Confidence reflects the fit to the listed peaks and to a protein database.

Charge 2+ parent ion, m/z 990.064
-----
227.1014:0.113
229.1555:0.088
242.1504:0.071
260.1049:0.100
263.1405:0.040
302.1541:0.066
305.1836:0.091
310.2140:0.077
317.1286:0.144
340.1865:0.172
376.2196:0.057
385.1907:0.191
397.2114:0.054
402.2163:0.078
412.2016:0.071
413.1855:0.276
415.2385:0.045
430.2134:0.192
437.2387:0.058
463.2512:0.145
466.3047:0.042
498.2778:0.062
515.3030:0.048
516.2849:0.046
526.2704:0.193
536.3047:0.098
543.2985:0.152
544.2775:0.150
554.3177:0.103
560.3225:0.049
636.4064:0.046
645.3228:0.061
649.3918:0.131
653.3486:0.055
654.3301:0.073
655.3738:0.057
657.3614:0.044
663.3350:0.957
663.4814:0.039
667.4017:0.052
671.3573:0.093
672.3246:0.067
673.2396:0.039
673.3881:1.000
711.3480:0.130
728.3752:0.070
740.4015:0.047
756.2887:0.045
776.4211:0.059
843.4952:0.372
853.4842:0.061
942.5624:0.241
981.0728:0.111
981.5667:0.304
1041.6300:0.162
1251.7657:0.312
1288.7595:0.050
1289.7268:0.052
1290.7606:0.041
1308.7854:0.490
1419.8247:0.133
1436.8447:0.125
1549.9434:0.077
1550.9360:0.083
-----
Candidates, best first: {"QMGLLQGPIVVGIPISATGK": "fairly confident"}
Modified residues: none
Elemental formula: C89H155N23O25S
Monoisotopic mass: 1978.1285 Da
Backbone bonds with an ion: 13 of 19
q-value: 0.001
Precursor neutral mass: 1978.113 Da
Order not shown by the fragments: Q1-M2, P8-I9, G12-I13, P14-I15, T18-K20
Assigned peaks: 242.1504 -> internal-LQ, 260.1049 -> b2, 302.1541 -> internal-MGL, 305.1836 -> y3, 310.2140 -> internal-PIV, 317.1286 -> b3, 376.2196 -> y4, 402.2163 -> a4, 412.2016 -> b4-H2O, 413.1855 -> b4-NH3, 415.2385 -> internal-MGLL, 430.2134 -> b4, 463.2512 -> y5, 466.3047 -> internal-PIVVG, 515.3030 -> a5, 526.2704 -> b5-NH3, 543.2985 -> b5, 653.3486 -> b6-H2O, 654.3301 -> b6-NH3, 655.3738 -> y7-H2O, 671.3573 -> b6, 673.3881 -> y7, 711.3480 -> b7-NH3, 728.3752 -> b7, 843.4952 -> y9, 942.5624 -> y10, 981.0728 -> precursor-H2O++, 981.5667 -> precursor-NH3++, 1041.6300 -> y11, 1251.7657 -> y13, 1288.7595 -> b13-H2O, 1289.7268 -> b13-NH3, 1308.7854 -> y14, 1419.8247 -> y15-NH3, 1436.8447 -> y15, 1549.9434 -> y16, 1550.9360 -> y16 M+1

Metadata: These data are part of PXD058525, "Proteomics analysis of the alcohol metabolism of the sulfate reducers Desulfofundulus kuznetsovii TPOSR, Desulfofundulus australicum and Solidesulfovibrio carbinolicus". Sample details: organism: Desulfofundulus kuznetsovii; strain: TPOSR; material: cells; genotype: wild type; treatment: electron donor: butanol; dose: 5 mM; medium: sulfate basal medium with cobalt and vitamin B12; time: mid-exponential phase; setting: 55 °C. Enzyme used for proteolysis: trypsin. Acquisition details: instrument Orbitrap Exploris 480, fragmentation HCD.